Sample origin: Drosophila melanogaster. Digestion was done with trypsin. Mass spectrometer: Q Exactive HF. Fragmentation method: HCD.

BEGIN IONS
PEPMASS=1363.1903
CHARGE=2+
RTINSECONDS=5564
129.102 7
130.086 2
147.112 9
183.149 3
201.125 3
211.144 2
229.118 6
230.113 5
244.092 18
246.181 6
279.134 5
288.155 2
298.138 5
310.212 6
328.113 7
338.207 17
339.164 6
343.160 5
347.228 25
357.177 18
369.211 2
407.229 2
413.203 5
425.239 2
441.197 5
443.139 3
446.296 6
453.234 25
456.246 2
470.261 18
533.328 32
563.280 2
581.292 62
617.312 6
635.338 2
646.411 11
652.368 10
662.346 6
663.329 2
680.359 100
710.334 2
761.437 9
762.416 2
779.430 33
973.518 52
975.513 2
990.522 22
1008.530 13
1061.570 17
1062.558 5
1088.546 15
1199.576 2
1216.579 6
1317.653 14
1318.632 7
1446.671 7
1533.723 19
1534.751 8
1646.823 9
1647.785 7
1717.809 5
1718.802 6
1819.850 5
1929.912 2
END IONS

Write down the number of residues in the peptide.
25 amino acid residues.

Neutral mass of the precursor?
2724.366 Da, the result of (m/z minus 1.00728) times 2.

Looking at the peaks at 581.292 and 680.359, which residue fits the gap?
That is a gap of 99.067, so it matches valine (V) (residue mass 99.068).

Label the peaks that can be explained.
129.102 y(1)-H2O
130.086 y(1)-NH3
147.112 y(1)
201.125 int. LS
229.118 int. ID
230.113 int. QT
244.092 int. DQ
246.181 y(2)
288.155 int. SVT
310.212 a(3)
328.113 int. DPD
338.207 b(3)
343.160 int. DQV
347.228 y(3)
357.177 int. IDQ
425.239 a(4)
441.197 int. PDDI
443.139 int. DPDD
446.296 y(4)
453.234 b(4)
456.246 int. IDQV
470.261 int. LIDQ
533.328 y(5)
563.280 b(5)-H2O
581.292 b(5)
646.411 y(6)
652.368 a(6)
662.346 b(6)-H2O
663.329 b(6)-NH3
680.359 b(6)
761.437 y(7)
779.430 b(7)
973.518 y(9)
990.522 b(9)-H2O
1008.530 b(9)
1088.546 y(10)
1199.576 y(11)-NH3
1317.653 y(12)
1533.723 y(14)
1929.912 y(18)-NH3

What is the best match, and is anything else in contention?
[-17.0265]-QLIDQVVQTALSETQDPDDISVTVK
ID confidence: very strong, 99%

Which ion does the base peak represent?
m/z 680.359: b(6), the first 6 residues (QLIDQV), charge 1+.

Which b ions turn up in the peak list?
b3, b4, b5, b6, b7 and b9.

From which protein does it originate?
Clathrin heavy chain (Chc, P29742), residues 970 to 994.